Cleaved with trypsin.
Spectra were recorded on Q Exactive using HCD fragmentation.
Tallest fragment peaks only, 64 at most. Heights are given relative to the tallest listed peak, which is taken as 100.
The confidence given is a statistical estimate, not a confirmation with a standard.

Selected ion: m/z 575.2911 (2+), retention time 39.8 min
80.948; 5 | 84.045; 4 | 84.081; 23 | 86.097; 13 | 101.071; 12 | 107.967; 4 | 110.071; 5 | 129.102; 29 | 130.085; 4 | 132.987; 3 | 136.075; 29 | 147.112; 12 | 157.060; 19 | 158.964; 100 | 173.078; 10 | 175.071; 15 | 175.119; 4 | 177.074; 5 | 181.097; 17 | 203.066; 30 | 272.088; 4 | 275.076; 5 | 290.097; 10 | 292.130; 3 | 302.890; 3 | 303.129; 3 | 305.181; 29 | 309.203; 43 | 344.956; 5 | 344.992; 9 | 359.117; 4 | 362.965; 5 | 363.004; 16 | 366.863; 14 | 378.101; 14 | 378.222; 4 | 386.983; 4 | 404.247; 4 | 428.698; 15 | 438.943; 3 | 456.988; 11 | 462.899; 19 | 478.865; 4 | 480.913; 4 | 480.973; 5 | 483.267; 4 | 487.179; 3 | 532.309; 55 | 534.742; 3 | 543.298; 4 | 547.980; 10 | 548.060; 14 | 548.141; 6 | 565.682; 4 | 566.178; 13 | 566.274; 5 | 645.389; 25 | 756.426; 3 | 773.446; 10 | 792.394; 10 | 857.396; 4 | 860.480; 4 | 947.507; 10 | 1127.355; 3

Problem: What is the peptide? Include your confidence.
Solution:
#1 SDSSQIGAVSAK [99%]

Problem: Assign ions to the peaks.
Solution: imm(Q-NH3) = 84.045 | imm(K-NH3) = 84.081 | imm(L/I) = 86.097 | imm(Q) = 101.071 | y1-H2O = 129.102 | y1-NH3 = 130.085 | y1 = 147.112 | a2 = 175.071 | b2 = 203.066 | b3-H2O = 272.088 | b3 = 290.097 | int. SSQ = 303.129 | y3 = 305.181 | b4-H2O = 359.117 | y8-H2O^2 = 378.222 | y4 = 404.247 | b5-H2O = 487.179 | y6 = 532.309 | y7 = 645.389 | y8-NH3 = 756.426 | y8 = 773.446 | y9 = 860.480 | y10 = 947.507

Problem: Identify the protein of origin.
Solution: Putative DNA-binding protein At1g48610 (At1g48610, Q94AD1), residues 56 to 67; number of other genes with the same peptide: 2.

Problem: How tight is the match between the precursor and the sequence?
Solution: Computed m/z 575.2909, giving +0.3 ppm error.

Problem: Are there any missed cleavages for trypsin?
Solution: Missed cleavages: none.

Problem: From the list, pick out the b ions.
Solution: b2 and b3.